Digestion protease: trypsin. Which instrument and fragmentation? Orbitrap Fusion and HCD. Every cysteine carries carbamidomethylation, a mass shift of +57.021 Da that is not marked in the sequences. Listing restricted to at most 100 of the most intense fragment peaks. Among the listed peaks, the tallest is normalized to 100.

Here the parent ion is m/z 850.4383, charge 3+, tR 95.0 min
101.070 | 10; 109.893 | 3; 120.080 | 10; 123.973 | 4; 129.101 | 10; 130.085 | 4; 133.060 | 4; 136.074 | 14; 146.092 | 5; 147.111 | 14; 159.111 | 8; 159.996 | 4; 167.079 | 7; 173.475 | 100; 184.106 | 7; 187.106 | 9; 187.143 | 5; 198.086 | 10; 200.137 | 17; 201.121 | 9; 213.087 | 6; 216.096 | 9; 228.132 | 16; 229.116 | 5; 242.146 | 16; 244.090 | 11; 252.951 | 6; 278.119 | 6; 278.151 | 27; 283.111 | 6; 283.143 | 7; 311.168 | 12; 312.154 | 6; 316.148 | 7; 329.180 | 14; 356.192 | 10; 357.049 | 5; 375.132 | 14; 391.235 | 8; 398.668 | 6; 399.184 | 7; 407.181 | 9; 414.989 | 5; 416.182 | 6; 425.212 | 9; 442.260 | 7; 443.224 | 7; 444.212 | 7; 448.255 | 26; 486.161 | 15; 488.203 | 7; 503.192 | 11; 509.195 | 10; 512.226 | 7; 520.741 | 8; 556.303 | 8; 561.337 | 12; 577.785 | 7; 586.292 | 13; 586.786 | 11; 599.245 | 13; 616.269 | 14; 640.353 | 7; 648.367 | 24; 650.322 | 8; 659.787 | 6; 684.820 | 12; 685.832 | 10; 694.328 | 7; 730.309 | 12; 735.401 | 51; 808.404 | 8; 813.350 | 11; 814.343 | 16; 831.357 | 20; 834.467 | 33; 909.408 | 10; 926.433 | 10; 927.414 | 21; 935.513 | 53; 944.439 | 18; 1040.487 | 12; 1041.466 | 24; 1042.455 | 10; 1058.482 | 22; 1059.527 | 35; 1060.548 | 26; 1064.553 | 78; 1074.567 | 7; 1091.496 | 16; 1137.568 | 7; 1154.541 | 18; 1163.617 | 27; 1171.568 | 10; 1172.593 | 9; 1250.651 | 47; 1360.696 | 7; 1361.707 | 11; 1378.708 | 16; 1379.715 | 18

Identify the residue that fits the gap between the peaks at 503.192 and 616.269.
Here the gap is 113.077, a match for leucine or isoleucine (L/I) with its residue mass of 113.084.

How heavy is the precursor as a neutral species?
The value is 2548.293 Da, the product of (m/z − 1.00728) and 3.

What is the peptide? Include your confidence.
* QMDQLNTLNIQSVETVSSLGIMK	0.99

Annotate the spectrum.
a1 (101.070), y1-H2O (129.101), y1-NH3 (130.085), y1 (147.111), int(SV-CO) (159.111), int(SV) (187.106), int(NT-H2O) (198.086), int(LN-CO) (200.137), int(TV) (201.121), int(NT) (216.096), int(LN) (228.132), int(VE) (229.116), int(QL) (242.146), int(DQ) (244.090), y2 (278.151), int(LNT-H2O) (311.168), int(SVE) (316.148), int(LNT) (329.180), b3 (375.132), y3 (391.235), int(LNTL) (442.260), y4 (448.255), b4-NH3 (486.161), b4 (503.192), y5 (561.337), b5-NH3 (599.245), b5 (616.269), y6 (648.367), b6 (730.309), y7 (735.401), b7-H2O (813.350), b7 (831.357), y8 (834.467), b8-H2O (926.433), b8-NH3 (927.414), y9 (935.513), b8 (944.439), b9-NH3 (1041.466), b9 (1058.482), y10 (1064.553), b10-NH3 (1154.541), y11 (1163.617), b10 (1171.568), y12 (1250.651), y13-H2O (1360.696), y13-H2O isotope (1361.707), y13 (1378.708), y13 isotope (1379.715)

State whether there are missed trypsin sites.
None present.

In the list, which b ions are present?
b3, b4, b5, b6, b7, b8, b9 and b10.